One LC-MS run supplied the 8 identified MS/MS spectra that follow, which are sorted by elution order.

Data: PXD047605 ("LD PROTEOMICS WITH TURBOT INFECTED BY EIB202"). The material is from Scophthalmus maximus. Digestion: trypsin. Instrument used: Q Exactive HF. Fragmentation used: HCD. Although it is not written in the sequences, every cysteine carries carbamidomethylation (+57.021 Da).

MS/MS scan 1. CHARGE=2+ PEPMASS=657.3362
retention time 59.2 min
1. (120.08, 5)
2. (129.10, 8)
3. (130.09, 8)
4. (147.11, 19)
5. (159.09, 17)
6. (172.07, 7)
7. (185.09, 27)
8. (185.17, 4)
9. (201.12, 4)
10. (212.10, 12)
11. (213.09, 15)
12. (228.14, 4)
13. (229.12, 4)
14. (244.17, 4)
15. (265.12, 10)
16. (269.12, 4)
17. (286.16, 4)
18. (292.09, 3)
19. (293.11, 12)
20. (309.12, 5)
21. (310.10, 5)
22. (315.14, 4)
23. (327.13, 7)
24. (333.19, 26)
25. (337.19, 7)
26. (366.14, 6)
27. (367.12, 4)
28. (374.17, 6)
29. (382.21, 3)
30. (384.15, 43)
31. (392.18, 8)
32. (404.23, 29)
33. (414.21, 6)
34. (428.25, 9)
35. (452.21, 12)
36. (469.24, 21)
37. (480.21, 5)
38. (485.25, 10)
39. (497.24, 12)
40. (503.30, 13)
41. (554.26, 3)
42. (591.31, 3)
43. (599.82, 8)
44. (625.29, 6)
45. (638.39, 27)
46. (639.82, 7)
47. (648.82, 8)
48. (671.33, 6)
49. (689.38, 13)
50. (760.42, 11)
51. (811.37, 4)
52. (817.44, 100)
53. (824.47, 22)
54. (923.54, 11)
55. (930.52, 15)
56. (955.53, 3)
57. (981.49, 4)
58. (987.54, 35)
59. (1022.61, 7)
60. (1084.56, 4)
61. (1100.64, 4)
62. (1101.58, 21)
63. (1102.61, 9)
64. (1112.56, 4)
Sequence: DPNGIGAWVAWK (confidence 0.99)
Annotated peaks: 129.10: y1-18, 130.09: y1-17, 147.11: y1, 159.09: immonium W, 172.07: NG internal, 185.09: a2, 212.10: PN internal, 213.09: b2, 228.14: GIG internal, 269.12: PNG internal, 286.16: WV internal, 309.12: b3-18, 310.10: b3-17, 315.14: GAW internal, 327.13: b3, 333.19: y2, 366.14: b4-18, 367.12: b4-17, 382.21: PNGI internal, 384.15: b4, 404.23: y3, 414.21: GAWV internal, 469.24: a5, 480.21: b5-17, 497.24: b5, 503.30: y4, 554.26: b6, 591.31: y11-17^2, 599.82: y11^2, 625.29: b7, 648.82: prec-17^2, 689.38: y5, 760.42: y6, 811.37: b8, 817.44: y7, 930.52: y8, 981.49: b10, 987.54: y9, 1084.56: y10-17, 1101.58: y10
Probable co-eluting peptide: EYVVWPLPSPK [z=2] - 244.17: y2, 293.11: b2, 392.18: b3, 428.25: y4, 638.39: y6, 824.47: y7, 923.54: y8, 1022.61: y9

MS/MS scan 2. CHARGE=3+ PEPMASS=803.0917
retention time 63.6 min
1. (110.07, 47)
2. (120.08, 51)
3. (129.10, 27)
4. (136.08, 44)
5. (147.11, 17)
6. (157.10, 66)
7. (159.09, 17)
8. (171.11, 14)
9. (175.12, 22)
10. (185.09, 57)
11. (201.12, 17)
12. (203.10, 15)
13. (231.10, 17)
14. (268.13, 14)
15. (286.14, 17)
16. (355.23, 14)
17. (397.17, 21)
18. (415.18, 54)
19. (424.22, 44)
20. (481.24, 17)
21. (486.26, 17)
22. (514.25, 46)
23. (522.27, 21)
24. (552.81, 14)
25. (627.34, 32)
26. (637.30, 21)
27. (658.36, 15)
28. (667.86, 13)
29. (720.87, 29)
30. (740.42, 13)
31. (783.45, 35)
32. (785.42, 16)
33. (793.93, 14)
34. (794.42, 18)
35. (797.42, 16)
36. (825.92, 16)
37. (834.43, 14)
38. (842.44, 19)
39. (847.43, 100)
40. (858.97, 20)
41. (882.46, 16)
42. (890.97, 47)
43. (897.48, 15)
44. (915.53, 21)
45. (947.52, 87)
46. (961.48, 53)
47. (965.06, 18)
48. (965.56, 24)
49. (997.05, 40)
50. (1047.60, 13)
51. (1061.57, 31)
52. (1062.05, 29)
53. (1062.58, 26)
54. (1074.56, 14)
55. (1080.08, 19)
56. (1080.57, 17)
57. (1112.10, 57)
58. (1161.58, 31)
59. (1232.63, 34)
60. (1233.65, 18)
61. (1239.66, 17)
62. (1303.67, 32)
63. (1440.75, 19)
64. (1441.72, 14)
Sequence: SPTEVLIQVHAASLNPLDISM(ox)R (confidence 0.99)
Annotated peaks: 110.07: immonium H, 157.10: a2, 175.12: y1, 185.09: b2, 201.12: SL internal, 203.10: TE-28 internal, 231.10: TE internal, 268.13: b3-18, 286.14: b3, 355.23: LIQ internal, 397.17: b4-18, 415.18: b4, 424.22: y7^2, 481.24: y8^2, 486.26: a5, 514.25: b5, 522.27: y4, 552.81: b10^2, 627.34: b6, 637.30: y5, 658.36: b13-18^2, 720.87: y13^2, 740.42: b7, 797.42: prec-17^3, 825.92: y15-17^2, 834.43: y15^2, 847.43: y7, 858.97: y16-64^2, 882.46: y16-17^2, 890.97: y16^2, 897.48: y8-64, 947.52: y17^2, 961.48: y8, 997.05: y18^2, 1061.57: y19^2, 1074.56: y9, 1112.10: y20^2, 1161.58: y10, 1232.63: y11, 1303.67: y12, 1440.75: y13

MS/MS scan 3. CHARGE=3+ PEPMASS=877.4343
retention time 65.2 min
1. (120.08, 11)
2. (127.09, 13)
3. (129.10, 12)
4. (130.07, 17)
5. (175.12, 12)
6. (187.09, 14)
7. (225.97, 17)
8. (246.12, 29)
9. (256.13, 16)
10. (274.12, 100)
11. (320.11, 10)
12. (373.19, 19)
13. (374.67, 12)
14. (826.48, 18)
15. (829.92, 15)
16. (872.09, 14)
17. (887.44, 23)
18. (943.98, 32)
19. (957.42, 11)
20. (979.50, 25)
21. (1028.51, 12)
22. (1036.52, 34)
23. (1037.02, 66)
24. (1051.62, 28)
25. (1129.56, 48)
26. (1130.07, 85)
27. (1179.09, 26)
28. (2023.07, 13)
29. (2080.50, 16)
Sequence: SWVWNAIDYADEEPKPEQLAIR (confidence 0.90)
Annotated peaks: 175.12: y1, 246.12: a2, 274.12: b2, 373.19: b3, 826.48: y7, 829.92: y14^2, 887.44: y15^2, 943.98: y16^2, 979.50: y17^2, 1036.52: y18^2, 1037.02: y18^2+i, 1051.62: y9, 1129.56: y19^2, 1130.07: y19^2+i, 1179.09: y20^2

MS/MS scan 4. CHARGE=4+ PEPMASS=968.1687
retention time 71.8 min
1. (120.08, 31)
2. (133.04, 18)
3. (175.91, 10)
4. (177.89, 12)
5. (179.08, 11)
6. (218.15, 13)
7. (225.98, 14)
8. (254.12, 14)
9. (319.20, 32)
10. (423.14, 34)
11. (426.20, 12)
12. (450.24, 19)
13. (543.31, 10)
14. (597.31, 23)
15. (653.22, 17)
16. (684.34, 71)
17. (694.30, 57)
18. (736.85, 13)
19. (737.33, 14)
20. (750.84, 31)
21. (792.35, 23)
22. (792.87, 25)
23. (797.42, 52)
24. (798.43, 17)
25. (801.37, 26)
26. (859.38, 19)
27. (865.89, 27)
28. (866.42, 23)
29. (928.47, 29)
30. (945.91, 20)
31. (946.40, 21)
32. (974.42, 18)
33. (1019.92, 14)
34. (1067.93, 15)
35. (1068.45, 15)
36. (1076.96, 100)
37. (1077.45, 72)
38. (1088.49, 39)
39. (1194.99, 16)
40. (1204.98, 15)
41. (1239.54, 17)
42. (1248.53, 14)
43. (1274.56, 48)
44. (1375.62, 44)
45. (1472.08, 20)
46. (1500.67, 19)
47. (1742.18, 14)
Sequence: YEEHTIHNTFDITECFDPSSATGECMLSFMTAK (confidence 0.99)
Annotated peaks: 120.08: immonium F, 133.04: immonium C(cam), 218.15: y2, 319.20: y3, 423.14: CFD internal, 450.24: y4, 597.31: y5, 684.34: y6, 694.30: b11^2, 750.84: b12^2, 792.35: b13-18^2, 792.87: b13-17^2, 797.42: y7, 801.37: b13^2, 859.38: y16^2, 865.89: b14^2, 928.47: y8, 945.91: b15^2, 1067.93: b17-18^2, 1068.45: b17-17^2, 1076.96: b17^2, 1088.49: y9, 1239.54: b21-17^2, 1274.56: y11, 1375.62: y12, 1500.67: b12

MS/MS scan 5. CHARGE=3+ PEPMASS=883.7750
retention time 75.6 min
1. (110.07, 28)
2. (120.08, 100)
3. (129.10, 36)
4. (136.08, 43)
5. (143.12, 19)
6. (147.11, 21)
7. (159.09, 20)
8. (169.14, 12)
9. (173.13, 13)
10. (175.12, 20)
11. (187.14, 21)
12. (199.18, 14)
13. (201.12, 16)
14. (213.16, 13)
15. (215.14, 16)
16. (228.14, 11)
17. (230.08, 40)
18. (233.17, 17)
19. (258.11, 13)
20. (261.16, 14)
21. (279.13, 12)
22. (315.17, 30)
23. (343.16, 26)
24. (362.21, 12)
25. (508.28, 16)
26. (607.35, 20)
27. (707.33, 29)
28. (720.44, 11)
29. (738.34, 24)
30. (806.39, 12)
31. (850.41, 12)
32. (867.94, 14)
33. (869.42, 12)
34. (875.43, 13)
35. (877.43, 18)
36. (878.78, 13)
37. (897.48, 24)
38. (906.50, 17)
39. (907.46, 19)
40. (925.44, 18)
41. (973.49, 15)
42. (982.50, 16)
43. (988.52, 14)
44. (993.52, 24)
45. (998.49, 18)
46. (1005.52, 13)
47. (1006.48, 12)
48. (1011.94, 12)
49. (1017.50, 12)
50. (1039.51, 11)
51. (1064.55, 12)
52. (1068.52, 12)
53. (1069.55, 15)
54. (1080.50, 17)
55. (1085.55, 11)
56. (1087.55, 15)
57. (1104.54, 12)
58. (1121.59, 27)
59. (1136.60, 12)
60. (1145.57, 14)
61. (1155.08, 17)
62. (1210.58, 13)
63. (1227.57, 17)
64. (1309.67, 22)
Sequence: DGGIPSNPDNIFLSTGASDAIVTM(ox)LK (confidence 0.99)
Annotated peaks: 120.08: immonium F, 129.10: y1-18, 147.11: y1, 228.14: GGI internal, 230.08: b3, 315.17: a4, 343.16: b4, 508.28: y4, 607.35: y5, 720.44: y6, 738.34: b8, 906.50: y8, 1080.50: b11, 1121.59: y11, 1145.57: y22-17^2, 1227.57: b12, 1309.67: y13

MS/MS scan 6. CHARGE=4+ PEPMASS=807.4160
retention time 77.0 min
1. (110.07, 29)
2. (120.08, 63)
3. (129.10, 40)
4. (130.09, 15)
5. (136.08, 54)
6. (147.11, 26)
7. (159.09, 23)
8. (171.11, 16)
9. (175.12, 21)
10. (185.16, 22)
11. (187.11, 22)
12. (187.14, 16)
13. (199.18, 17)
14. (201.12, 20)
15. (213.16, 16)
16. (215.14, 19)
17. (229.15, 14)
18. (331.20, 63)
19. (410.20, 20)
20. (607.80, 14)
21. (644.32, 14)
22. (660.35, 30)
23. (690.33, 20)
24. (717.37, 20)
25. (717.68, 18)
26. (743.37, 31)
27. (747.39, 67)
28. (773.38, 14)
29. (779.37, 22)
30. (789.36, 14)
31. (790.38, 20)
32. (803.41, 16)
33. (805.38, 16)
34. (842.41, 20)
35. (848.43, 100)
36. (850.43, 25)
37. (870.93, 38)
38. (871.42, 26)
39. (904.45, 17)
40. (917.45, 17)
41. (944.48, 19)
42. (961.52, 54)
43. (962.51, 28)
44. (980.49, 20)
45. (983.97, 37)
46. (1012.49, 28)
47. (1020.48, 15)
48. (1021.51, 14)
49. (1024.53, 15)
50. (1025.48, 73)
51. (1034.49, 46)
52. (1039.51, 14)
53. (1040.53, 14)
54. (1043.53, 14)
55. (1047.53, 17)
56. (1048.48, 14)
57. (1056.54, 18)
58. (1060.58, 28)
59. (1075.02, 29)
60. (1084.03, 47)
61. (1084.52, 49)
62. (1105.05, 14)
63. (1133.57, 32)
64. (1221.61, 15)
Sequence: TKEDAVEVMDLLHAMGPETVVLTSTDLPSK (confidence 0.90)
Annotated peaks: 110.07: immonium H, 129.10: y1-18, 130.09: y1-17, 147.11: y1, 171.11: AV internal, 185.16: VL-28 internal, 187.14: LT-28 internal, 201.12: TV internal, 213.16: VL internal, 215.14: LT internal, 331.20: y3, 644.32: b6, 660.35: y6, 747.39: y7, 773.38: b7, 842.41: b15^2, 848.43: y8, 870.93: b16^2, 944.48: y9-17, 961.52: y9, 983.97: b18^2, 1025.48: b19-18^2, 1034.49: b19^2, 1060.58: y10, 1075.02: b20-18^2, 1084.03: b20^2, 1133.57: b21^2

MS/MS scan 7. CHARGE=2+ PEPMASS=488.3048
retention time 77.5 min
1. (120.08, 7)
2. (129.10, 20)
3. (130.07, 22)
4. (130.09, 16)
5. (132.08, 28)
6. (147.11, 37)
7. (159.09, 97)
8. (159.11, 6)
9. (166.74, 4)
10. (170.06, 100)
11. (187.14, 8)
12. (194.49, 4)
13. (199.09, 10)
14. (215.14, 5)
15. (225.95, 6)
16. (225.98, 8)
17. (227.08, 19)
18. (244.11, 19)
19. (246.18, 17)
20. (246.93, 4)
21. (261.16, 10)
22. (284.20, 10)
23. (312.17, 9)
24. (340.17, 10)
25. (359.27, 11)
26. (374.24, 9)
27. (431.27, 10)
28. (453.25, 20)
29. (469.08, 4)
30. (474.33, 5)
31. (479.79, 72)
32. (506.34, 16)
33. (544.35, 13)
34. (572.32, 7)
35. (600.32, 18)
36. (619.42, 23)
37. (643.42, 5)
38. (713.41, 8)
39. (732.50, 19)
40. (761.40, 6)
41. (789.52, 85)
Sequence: WGLLFLVK (confidence 0.99)
Annotated peaks: 120.08: immonium F, 129.10: y1-18, 130.09: y1-17, 147.11: y1, 159.09: immonium W, 244.11: b2, 246.18: y2, 261.16: LF internal, 284.20: GLL internal, 359.27: y3, 374.24: LLF internal, 431.27: GLLF internal, 479.79: prec-17^2, 506.34: y4, 619.42: y5, 732.50: y6, 789.52: y7

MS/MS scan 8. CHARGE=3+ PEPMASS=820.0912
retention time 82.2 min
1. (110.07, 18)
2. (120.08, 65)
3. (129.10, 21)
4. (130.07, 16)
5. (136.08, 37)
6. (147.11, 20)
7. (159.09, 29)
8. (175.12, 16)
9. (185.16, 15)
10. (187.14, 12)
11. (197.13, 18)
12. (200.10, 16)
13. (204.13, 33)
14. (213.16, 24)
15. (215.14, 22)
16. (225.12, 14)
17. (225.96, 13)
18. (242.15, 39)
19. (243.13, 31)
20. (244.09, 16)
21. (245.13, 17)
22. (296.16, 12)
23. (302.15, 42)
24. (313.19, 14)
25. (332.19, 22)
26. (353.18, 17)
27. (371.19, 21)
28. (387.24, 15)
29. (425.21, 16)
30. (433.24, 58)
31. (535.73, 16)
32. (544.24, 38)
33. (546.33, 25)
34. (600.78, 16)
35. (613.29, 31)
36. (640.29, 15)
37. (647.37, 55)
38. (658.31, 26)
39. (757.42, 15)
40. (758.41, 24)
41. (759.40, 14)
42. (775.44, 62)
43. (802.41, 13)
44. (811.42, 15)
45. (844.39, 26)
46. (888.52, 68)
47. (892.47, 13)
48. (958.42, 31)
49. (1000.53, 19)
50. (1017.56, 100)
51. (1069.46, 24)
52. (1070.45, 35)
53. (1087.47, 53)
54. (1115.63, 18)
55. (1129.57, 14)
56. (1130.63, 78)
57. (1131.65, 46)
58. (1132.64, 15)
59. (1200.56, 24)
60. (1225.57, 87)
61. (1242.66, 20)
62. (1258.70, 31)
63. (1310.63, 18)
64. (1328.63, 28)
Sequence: QALESEWNELQIELQTLTQGK (confidence 0.99)
Annotated peaks: 129.10: y1-18, 147.11: y1, 159.09: immonium W, 187.14: TL-28 internal, 197.13: TL-18 internal, 200.10: b2, 204.13: y2, 215.14: TL internal, 225.12: LE-18 internal, 242.15: LQ internal, 243.13: LE internal, 244.09: NE internal, 296.16: b3-17, 313.19: b3, 332.19: y3, 353.18: ELQ-18 internal, 371.19: ELQ internal, 425.21: b4-17, 433.24: y4, 546.33: y5, 640.29: b6-18, 647.37: y6, 658.31: b6, 757.42: y7-18, 758.41: y7-17, 775.44: y7, 844.39: b7, 888.52: y8, 892.47: y15-17^2, 958.42: b8, 1000.53: y9-17, 1017.56: y9, 1069.46: b9-18, 1070.45: b9-17, 1087.47: b9, 1130.63: y10, 1200.56: b10, 1258.70: y11, 1328.63: b11